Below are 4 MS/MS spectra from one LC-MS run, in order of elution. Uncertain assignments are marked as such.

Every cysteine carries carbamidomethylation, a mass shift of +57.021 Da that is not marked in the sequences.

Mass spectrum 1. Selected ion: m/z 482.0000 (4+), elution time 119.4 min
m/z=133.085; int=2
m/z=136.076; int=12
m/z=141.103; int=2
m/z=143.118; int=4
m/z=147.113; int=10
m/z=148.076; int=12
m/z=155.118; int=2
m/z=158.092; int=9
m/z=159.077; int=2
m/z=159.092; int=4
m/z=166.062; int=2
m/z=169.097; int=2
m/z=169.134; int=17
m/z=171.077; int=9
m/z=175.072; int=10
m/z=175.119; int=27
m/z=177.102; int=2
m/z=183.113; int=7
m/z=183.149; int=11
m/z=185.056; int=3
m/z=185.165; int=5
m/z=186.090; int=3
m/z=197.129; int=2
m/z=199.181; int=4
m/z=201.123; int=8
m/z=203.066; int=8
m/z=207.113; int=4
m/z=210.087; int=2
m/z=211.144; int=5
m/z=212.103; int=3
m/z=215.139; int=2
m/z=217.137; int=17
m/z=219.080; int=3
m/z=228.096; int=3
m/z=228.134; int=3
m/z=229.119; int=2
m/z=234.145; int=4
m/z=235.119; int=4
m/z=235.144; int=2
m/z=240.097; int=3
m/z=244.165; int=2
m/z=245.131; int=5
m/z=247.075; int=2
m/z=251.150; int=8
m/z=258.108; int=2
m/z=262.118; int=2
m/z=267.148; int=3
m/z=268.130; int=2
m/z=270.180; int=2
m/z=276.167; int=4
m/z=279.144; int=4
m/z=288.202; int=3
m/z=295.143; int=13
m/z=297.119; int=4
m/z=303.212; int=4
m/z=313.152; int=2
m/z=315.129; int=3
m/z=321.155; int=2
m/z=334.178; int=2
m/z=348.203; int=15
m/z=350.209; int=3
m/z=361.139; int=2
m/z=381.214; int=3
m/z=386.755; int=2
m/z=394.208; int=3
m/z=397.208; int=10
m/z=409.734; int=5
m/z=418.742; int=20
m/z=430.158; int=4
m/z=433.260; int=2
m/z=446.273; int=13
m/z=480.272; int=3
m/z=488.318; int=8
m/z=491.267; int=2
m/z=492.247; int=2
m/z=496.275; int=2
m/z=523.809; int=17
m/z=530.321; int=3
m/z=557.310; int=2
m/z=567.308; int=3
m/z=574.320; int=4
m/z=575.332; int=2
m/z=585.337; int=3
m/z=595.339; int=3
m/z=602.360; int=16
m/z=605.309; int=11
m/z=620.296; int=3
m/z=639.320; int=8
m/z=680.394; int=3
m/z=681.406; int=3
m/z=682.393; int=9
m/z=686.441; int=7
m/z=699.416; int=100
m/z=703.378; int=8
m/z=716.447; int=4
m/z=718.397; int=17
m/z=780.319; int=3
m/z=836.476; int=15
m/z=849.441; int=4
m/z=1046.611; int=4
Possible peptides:
- DSGTSFNAVPLHPNTVLR: 0.90
Precursor mass error: -4.9 ppm
Cleavages seen: 10 of 17
Protein match: Zymogen granule membrane protein 16 (ZG16, O60844)
Assigned peaks: 158.092 y1-NH3, 159.077 internal GT, 169.134 internal VP-CO, 175.072 a2, 175.119 y1, 183.113 internal TV-H2O, 183.149 internal PL-CO, 185.056 b2-H2O, 197.129 internal VP, 201.123 internal TV, 203.066 b2, 211.144 internal PL, 212.103 internal PN, 235.119 internal HP, 251.150 internal LH, 262.118 internal FN, 288.202 y2, 313.152 internal PNT, 348.203 internal PLH, 350.209 y6++, 361.139 b4, 409.734 y7-H2O++, 418.742 y7++, 430.158 b5-H2O, 488.318 y4, 523.809 y9++, 585.337 y5-NH3, 602.360 y5, 681.406 y6-H2O, 682.393 y6-NH3, 699.416 y6, 780.319 b8, 836.476 y7, 1046.611 y9

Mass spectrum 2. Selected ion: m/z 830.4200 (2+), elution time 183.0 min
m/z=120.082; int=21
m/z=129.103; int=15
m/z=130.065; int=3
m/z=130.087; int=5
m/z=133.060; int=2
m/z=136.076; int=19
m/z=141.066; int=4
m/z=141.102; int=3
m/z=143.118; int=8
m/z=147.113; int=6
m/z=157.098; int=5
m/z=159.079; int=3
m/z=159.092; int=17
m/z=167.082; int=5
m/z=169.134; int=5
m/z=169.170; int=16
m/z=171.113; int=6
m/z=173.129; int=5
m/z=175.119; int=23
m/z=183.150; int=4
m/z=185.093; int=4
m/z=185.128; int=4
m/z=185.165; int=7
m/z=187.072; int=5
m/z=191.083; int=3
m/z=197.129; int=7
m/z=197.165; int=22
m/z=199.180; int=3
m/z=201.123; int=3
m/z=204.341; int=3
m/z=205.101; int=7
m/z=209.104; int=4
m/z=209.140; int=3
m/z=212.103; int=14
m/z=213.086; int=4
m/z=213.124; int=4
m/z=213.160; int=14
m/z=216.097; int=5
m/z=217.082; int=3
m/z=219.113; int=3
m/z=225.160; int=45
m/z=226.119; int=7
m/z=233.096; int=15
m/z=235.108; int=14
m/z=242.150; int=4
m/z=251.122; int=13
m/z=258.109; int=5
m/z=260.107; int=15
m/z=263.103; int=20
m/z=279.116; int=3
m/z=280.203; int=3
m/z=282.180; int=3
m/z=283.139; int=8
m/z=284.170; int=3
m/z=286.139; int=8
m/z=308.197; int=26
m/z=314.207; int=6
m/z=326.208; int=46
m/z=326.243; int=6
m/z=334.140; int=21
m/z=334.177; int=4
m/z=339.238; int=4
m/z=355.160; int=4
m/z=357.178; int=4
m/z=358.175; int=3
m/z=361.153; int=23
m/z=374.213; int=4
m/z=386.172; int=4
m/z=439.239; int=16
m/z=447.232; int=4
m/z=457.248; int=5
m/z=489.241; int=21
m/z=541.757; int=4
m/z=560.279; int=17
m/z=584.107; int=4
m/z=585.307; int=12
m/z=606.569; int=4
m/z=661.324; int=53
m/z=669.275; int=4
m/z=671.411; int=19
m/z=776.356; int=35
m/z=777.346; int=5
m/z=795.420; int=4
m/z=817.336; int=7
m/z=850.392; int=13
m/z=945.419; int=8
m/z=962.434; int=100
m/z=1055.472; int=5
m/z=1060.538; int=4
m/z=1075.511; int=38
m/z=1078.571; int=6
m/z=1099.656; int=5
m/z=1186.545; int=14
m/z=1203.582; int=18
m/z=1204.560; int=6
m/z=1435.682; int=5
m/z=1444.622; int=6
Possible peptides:
- TIK(+43.01)AQIWDTAGQER: 0.70
- (+43.01)-TIKAQIWDTAGQER: 0.15
Assigned peaks, assuming the first: 159.092 imm. W, 175.119 y1, 197.129 b2-H2O, 358.175 internal TAGQ, 489.241 y4, 560.279 y5, 661.324 y6, 776.356 y7, 962.434 y8, 1075.511 y9, 1186.545 y10-NH3, 1203.582 y10

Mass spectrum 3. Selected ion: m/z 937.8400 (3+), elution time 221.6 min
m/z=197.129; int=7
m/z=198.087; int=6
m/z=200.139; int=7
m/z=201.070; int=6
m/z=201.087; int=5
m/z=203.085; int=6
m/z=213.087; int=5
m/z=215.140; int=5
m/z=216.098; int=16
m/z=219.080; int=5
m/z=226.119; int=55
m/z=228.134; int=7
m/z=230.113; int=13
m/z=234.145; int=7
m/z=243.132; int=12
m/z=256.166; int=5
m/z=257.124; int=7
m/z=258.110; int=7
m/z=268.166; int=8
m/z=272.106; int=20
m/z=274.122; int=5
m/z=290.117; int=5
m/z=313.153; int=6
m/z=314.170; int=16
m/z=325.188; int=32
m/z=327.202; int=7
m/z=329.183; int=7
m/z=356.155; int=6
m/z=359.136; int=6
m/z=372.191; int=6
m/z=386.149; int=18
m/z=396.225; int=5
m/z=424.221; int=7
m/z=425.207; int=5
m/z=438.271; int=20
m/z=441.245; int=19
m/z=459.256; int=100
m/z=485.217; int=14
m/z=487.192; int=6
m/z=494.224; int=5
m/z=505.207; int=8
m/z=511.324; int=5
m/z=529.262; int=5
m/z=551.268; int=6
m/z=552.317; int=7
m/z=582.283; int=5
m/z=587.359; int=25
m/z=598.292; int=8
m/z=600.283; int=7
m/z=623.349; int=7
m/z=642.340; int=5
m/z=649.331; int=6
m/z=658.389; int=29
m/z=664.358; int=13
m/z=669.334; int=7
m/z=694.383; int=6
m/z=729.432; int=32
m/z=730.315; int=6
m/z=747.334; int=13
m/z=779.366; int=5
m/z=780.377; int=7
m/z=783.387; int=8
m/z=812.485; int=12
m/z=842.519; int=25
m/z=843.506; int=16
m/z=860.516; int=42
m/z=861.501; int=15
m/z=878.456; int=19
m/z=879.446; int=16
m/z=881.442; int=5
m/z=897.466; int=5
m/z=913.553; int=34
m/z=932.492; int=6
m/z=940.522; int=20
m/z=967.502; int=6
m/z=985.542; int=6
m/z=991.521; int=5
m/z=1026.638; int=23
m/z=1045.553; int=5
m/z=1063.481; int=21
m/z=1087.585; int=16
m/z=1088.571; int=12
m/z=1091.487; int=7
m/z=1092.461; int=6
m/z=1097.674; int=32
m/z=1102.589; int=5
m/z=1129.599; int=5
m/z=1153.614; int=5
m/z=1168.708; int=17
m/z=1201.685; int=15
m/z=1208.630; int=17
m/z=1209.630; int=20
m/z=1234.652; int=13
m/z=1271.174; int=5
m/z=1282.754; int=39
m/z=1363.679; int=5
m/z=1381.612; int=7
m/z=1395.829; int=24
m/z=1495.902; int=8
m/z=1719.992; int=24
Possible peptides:
- MSASQLEALCPQVINAALALAAKPQSK at M+1: 0.90
Cleavages seen: 18 of 26
Protein match: Catenin alpha-1 (CTNNA1, P35221)
Assigned peaks: 198.087 internal SQ-H2O, 200.139 internal AK, 201.070 b2-H2O, 201.087 internal EA, 215.140 internal LE-CO, 216.098 internal SQ, 219.080 b2, 226.119 internal PQ, 228.134 internal QV, 234.145 y2, 243.132 internal LE, 256.166 internal AAL, 257.124 internal NAA, 272.106 b3-H2O, 274.122 internal LC, 290.117 b3, 313.153 internal PQS, 314.170 internal LEA, 325.188 internal PQV, 327.202 internal VIN, 329.183 internal SQL, 359.136 b4-H2O, 386.149 internal CPQ, 438.271 internal PQVI, 441.245 y4-H2O, 459.256 y4, 485.217 internal CPQV, 487.192 b5-H2O, 505.207 b5, 552.317 internal PQVIN, 587.359 y5, 600.283 b6-H2O, 623.349 internal PQVINA, 658.389 y6, 729.432 y7, 730.315 b7-NH3, 747.334 b7, 842.519 y8, 860.516 y17++, 913.553 y9, 940.522 y18++, 1026.638 y10, 1091.487 b10, 1097.674 y11, 1168.708 y12, 1282.754 y13, 1395.829 y14, 1719.992 y17

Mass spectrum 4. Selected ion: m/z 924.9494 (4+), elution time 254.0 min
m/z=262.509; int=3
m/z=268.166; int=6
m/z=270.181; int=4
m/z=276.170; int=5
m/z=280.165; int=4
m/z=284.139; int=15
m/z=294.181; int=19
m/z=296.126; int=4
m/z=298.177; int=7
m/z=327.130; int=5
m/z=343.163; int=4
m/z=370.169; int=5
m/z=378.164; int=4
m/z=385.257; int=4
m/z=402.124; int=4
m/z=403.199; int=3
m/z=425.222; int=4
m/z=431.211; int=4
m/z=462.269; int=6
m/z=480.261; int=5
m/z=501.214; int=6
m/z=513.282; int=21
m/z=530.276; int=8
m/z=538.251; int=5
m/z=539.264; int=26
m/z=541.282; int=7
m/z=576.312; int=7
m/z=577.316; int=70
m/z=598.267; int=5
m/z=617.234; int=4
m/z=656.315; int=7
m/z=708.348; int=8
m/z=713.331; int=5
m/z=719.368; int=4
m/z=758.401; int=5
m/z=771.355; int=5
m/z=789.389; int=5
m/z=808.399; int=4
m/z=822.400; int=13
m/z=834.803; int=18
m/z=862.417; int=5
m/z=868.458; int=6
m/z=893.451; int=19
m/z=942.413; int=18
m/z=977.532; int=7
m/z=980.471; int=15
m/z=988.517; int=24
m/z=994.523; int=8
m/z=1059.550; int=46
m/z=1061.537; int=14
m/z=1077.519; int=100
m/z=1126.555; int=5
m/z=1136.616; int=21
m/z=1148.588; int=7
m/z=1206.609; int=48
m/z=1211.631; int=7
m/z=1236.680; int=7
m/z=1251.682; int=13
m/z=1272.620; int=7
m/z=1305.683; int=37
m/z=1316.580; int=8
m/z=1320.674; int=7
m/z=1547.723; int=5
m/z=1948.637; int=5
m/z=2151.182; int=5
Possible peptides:
- KIGYNPDTVAFVPISGWNGDNMLEPSANMPWFK at M+1: 0.55
- KIGYNPDTVAFVPISGWN(+0.98)GDNMLEPSANMPWFK: 0.25
- KIGYNPDTVAFVPISGWNGDN(+0.98)MLEPSANMPWFK: 0.05
Assigned peaks, assuming the first: 276.170 y2-H2O, 280.165 internal PIS-H2O, 284.139 internal PW, 294.181 y2, 298.177 internal PIS, 327.130 internal NPD, 370.169 internal PSAN, 431.211 internal PWF, 462.269 b4, 480.261 y3, 501.214 internal PSANM, 530.276 b10++, 539.264 y9++, 576.312 b5, 577.316 y4, 598.267 internal PSANMP, 708.348 y5, 758.401 b14++, 771.355 b7-NH3, 822.400 y6, 893.451 y7, 980.471 y8, 988.517 b9, 1059.550 b10, 1077.519 y9, 1206.609 b11, 1305.683 b12, 1547.723 y13-NH3

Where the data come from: The analysed material came from Homo sapiens. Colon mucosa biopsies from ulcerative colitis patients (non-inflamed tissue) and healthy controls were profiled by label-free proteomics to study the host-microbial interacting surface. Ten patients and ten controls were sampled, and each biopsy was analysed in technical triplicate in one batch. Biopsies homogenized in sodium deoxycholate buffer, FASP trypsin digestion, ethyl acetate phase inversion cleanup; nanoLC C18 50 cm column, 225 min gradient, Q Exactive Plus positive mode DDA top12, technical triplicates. The sample: material: colon mucosa biopsy (sigmoid); clinical group: ulcerative colitis (non-inflamed tissue); method: nanoLC C18, Q Exactive Plus, positive DDA, label-free. Proteins were subjected to digestion with trypsin. Fragmentation = HCD.